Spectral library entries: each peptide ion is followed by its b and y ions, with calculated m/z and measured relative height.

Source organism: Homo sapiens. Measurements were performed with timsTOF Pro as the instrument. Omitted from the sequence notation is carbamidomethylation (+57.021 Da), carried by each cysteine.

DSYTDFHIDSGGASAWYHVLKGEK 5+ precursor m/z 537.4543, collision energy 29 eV
333.177 97 y3
405.745 89 y7++
461.272 85 y4
487.277 79 y8++
574.356 100 y5
580.317 63 y9++
615.835 85 y10++
673.424 20 y6
723.380 76 y13++
751.891 42 y14++
810.483 42 y7
866.332 53 b7
973.547 38 y8
977.992 43 y18++
1094.443 36 b9
1230.663 63 y10

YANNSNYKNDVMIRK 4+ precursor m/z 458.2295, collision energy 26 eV
303.214 72 y2
323.707 56 y5++
349.151 42 b3
416.298 65 y3
502.289 63 y8++
547.338 100 y4
640.843 40 y10++
646.407 51 y5
684.359 63 y11++
741.380 63 y12++
761.434 35 y6
798.402 40 y13++
827.332 50 b7
875.477 33 y7
1003.572 44 y8
1166.635 15 y9
1280.678 17 y10

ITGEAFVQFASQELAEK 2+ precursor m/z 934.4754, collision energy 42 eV
272.160 31 b3
276.155 24 y2
347.193 100 y3
401.203 42 b4
460.277 80 y4
472.240 39 b5
589.319 46 y5
619.309 27 b6
717.378 33 y6
718.377 90 b7
804.410 39 y7
846.436 39 b8
875.447 50 y8
993.504 30 b9
1022.515 54 y9
1064.541 31 b10
1150.574 35 y10
1151.573 4 b11
1249.642 13 y11
1396.711 32 y12
1408.674 10 b13
1467.748 29 y13
1653.812 38 y15

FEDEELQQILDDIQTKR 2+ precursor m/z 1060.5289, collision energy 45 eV
404.262 100 y3
521.188 74 b4
532.320 54 y4
645.404 41 y5
875.458 10 y7
891.373 11 b7
988.542 60 y8
1019.432 75 b8
1101.626 54 y9
1132.516 92 b9
1229.685 69 y10
1245.600 55 b10
1357.743 10 y11

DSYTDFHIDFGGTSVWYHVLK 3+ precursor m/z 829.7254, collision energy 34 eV
260.197 40 y2
423.237 65 y6++
467.177 42 b4
472.771 39 y7++
496.324 100 y4
582.204 21 b5
649.770 58 b11++
659.388 38 y5
728.804 47 b13++
729.273 34 b6
754.880 25 y13++
845.467 47 y6
866.332 23 b7
879.952 68 y15++
914.894 60 b16++
944.535 39 y7
953.486 42 y16++
979.416 26 b8
1010.999 26 y17++
1031.567 32 y8
1061.523 34 y18++
1094.443 7 b9
1132.615 37 y9
1143.055 23 y19++
1189.636 43 y10
1241.511 34 b10
1543.634 31 b14

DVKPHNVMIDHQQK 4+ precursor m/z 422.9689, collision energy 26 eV
346.180 82 b6++
384.704 75 y6++
395.714 21 b7++
403.230 88 y3
450.224 100 y7++
499.758 73 y8++
540.289 92 y4
577.309 68 b5
625.309 25 y10++
655.316 55 y5
673.835 50 y11++
768.400 59 y6
899.440 44 y7
921.461 35 b8
998.509 88 y8
1112.552 39 y9

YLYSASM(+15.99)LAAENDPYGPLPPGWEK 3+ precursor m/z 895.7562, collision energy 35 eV
276.155 44 y2
277.155 51 b2
357.184 87 y6++
440.218 27 b3
462.235 80 y3
462.253 56 y8++
519.256 19 y4
527.250 17 b4
598.287 23 b5
616.309 30 y5
620.822 59 y11++
678.335 48 y12++
685.319 25 b6
713.362 100 y6
735.357 40 y13++
799.878 45 y14++
826.446 20 y7
832.355 11 b7
835.396 22 y15++
870.915 14 y16++
923.499 39 y8
945.439 40 b8
980.520 56 y9
1016.476 4 b9
1044.491 26 y19++
1087.513 30 b10
1123.525 22 y21++
1143.583 15 y10
1240.636 4 y11
1445.625 11 b13

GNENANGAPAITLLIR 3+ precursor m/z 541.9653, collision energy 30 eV
288.203 57 y2
401.287 69 y3
448.800 100 y8++
486.194 43 b5
514.371 47 y4
600.237 30 b6
615.419 58 y5
657.259 50 b7
728.296 38 b8
728.503 89 y6
799.540 40 y7
896.386 14 b10
896.593 27 y8

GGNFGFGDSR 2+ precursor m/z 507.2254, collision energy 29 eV
229.093 23 b3
262.151 30 y2
376.162 6 b4
377.178 9 y3
433.183 6 b5
434.199 47 y4
580.251 6 b6
581.268 44 y5
638.289 100 y6
785.358 22 y7
899.401 3 y8

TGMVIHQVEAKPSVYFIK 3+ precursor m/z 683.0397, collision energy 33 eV
290.117 81 b3
389.185 59 b4
498.253 72 b9++
639.328 39 b6
640.866 100 y11++
773.425 58 y13++
820.927 7 b15++
853.482 42 y7
866.455 78 b8
1181.656 45 y10
1194.630 41 b11

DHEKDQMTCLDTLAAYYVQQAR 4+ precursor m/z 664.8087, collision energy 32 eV
253.093 59 b2
382.136 43 b3
502.273 100 y4
510.231 32 b4
573.221 21 b9++
591.817 50 y10++
601.342 29 y5
687.277 26 b11++
737.800 42 b12++
764.405 69 y6
865.380 36 b15++
884.357 28 b7
927.468 31 y7
946.911 40 b16++

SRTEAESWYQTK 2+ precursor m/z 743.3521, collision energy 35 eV
248.160 63 y2
345.188 21 b3
376.219 100 y3
474.231 8 b4
539.282 61 y4
545.268 62 b5
674.310 64 b6
725.362 40 y5
761.342 77 b7
812.394 27 y6
941.436 46 y7
947.422 27 b8
1110.485 55 b9
1238.544 17 b10

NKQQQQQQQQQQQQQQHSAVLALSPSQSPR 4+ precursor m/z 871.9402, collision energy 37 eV
336.177 55 y6++
359.204 6 y3
371.204 75 b3
379.693 81 y7++
436.235 50 y8++
442.223 59 b7++
487.262 50 y4
499.262 48 b4
506.252 32 b8++
528.296 50 y10++
570.281 88 b9++
574.294 71 y5
627.321 49 b5
634.311 34 b10++
671.347 100 y6
755.379 48 b6
758.379 47 y7
826.398 60 b13++
871.463 35 y8
883.438 30 b7
917.482 53 y17++
942.500 47 y9
1045.541 33 y19++
1055.584 48 y10
1087.016 48 b17++
1139.555 29 b9
1154.653 16 y11
1173.599 26 y21++
1215.584 35 b20++
1307.645 43 b22++
1365.687 48 y24++

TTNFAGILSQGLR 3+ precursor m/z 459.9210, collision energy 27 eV
288.203 65 y2
317.146 100 b3
345.224 67 y3
473.283 69 y4
560.315 60 y5
592.273 30 b6
673.399 50 y6
705.357 50 b7
843.505 36 y8